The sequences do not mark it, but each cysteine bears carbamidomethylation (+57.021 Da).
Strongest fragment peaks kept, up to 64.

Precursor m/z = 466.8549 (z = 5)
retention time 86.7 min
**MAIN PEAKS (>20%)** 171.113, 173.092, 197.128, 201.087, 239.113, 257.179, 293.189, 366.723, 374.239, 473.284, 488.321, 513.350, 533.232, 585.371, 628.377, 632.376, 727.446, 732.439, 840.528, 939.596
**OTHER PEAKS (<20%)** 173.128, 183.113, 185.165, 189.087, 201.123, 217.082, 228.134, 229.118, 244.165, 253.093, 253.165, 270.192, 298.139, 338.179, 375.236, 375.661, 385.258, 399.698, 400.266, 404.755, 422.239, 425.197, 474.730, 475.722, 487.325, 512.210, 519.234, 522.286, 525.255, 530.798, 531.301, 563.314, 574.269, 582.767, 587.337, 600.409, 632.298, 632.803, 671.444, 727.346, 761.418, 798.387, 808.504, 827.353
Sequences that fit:
  GGLDTVTHGTDTHVVLVDLRPK (probable)
Chemical formula: C101H168N30O33; Precursor mass error: -0.4 ppm; Share of listed intensity explained: 22%; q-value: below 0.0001; Taxon: Ruegeria pomeroyi; Precursor neutral mass: 2329.238 Da; Residues whose order the peaks leave open: G1-L3, D4-V14, P21-K22
Interpreted peaks: 244.165 y2; 400.266 y3; 513.350 y4; 257.179 y4^2; 628.377 y5; 727.446 y6; 840.528 y7; 939.596 y8; 228.134 b3; 338.179 VTH internal

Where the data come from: Organisms in this study: Alteromonas macleodii and Ruegeria pomeroyi DSS-3. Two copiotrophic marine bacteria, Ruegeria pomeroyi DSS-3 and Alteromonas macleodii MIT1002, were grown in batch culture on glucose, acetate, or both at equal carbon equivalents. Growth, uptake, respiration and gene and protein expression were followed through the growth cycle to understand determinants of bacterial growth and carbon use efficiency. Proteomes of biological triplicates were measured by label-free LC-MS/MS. Cleavage enzyme: trypsin. Recorded on Orbitrap Fusion.